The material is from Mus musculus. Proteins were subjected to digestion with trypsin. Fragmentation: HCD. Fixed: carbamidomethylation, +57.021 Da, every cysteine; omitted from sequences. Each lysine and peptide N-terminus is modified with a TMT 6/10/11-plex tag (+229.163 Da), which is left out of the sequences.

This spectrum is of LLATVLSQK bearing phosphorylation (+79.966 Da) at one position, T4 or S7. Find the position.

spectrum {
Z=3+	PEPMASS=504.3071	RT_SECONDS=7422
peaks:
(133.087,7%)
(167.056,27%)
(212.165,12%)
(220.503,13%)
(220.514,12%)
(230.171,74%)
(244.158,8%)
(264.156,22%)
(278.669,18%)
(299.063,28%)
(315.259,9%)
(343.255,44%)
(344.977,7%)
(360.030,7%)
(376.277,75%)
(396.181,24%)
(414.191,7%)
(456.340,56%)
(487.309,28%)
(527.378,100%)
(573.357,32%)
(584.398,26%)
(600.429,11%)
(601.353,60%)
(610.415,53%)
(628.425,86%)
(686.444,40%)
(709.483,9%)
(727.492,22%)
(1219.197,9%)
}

The evidence from b4 at 628.425 and b5 at 727.492 fits S7 and not T4. The peptide is LLATVLS[Phospho]QK; the site is S7.

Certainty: very high, 99%
Labelled peaks: [(230.171, "whole tag"), (244.158, "y2-NH3 2+"), (315.259, "a1"), (343.255, "b1"), (376.277, "y1"), (456.340, "b2"), (487.309, "y2-NH3"), (527.378, "b3"), (573.357, "y3-H3PO4"), (600.429, "a4"), (610.415, "b4-H2O"), (628.425, "b4"), (686.444, "y4-H3PO4"), (709.483, "b5-H2O"), (727.492, "b5")]